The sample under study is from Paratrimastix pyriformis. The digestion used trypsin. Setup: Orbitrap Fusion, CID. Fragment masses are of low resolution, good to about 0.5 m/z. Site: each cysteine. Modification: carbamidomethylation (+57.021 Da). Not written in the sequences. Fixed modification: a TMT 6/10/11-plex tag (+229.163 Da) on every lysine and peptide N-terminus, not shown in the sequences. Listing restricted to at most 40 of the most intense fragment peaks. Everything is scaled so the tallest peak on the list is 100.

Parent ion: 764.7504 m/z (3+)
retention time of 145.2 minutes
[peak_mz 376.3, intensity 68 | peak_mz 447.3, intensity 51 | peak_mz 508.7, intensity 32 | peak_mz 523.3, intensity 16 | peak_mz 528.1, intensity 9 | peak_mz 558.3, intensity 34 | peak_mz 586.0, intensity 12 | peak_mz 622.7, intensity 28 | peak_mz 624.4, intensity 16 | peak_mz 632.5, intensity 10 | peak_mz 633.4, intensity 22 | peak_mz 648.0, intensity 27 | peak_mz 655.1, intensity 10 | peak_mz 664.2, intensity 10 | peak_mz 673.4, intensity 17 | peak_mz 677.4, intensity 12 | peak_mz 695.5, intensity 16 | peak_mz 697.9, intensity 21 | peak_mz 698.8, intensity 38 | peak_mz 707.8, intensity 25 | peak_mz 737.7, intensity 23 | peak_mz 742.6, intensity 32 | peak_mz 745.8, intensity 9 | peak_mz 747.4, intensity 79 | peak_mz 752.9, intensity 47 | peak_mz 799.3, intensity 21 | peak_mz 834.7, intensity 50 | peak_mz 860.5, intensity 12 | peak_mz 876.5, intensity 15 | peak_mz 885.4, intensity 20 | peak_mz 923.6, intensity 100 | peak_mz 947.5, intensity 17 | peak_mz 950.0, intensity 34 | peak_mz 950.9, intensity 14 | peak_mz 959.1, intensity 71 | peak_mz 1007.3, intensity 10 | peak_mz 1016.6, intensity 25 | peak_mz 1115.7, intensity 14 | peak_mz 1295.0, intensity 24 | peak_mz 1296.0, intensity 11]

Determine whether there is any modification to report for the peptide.
Yes. The peptide carries the following: oxidation on M1.

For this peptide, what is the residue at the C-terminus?
Lysine, K.

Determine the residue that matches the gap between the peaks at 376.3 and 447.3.
The spacing of 71.0 matches alanine (A), whose residue mass is 71.0.

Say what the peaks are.
376.3 is y1+ +K | 447.3 is y2+ +A | 633.4 is y3+ +W | 747.4 is y4+ +N | 860.5 is y5+ +I | 947.5 is y6+ +S | 695.5 is y10++ | 1016.6 is b8+ | 508.7 is b8++ | 1115.7 is b9+ +V | 558.3 is b9++ | 622.7 is b10++ +E | 673.4 is b11++ +T | 923.6 is b15++ | 885.4 is b7-H2O+ | 707.8 is b12-H2O++

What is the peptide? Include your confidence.
M[+15.9949]SPDVAGLVETSINWAK
Estimated probability: 99%

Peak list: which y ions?
y1, y2, y3, y4, y5, y6 and y10.

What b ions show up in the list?
b8, b9, b10, b11 and b15.

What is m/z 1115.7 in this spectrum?
The peak at m/z 1115.7 is assigned to b9+, which represents the first 9 residues (MSPDVAGLV), charge 1+.

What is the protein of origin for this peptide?
Aminoacyl-histidine dipeptidase (PAPYR_5756, A0ABQ8UM35), residues 407 to 423.